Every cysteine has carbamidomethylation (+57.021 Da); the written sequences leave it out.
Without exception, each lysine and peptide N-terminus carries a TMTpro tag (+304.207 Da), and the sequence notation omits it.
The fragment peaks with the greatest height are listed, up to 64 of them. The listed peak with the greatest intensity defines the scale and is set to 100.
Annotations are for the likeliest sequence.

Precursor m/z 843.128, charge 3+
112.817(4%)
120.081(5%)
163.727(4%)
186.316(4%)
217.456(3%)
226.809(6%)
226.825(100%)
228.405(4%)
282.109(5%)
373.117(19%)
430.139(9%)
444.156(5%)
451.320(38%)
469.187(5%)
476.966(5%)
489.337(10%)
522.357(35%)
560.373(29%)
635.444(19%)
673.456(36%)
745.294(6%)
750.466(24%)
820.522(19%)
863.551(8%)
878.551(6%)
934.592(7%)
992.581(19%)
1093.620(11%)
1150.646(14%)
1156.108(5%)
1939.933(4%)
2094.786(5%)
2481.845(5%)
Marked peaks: 451.320 -> y1+ +K | 522.357 -> y2+ +A | 635.444 -> y3+ +L | 750.466 -> y4+ +D | 863.551 -> y5+ +L | 934.592 -> y6+ +A | 489.337 -> b2+ +AL | 560.373 -> b3+ +A | 673.456 -> b4+ +I | 820.522 -> b5+ +F | 992.581 -> b7+ +GD | 1093.620 -> b8+ +T | 1150.646 -> b9+ +G | 373.117 -> internal PCD | 430.139 -> internal GPCD | 444.156 -> internal PCDA | 120.081 -> imm(F)
Putative IDs:
1. ALAIFGDTGPCDAALDLAK, probability 0.99
PTMs: only the fixed ones
Explained intensity: 64%
Bond coverage: 13 of 18
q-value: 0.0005
Observed mass: 2526.362 Da
Order taken from the database: A1-L2, G6-D7, P10-A13

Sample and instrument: The protease used was trypsin. MS used: Orbitrap Fusion Lumos.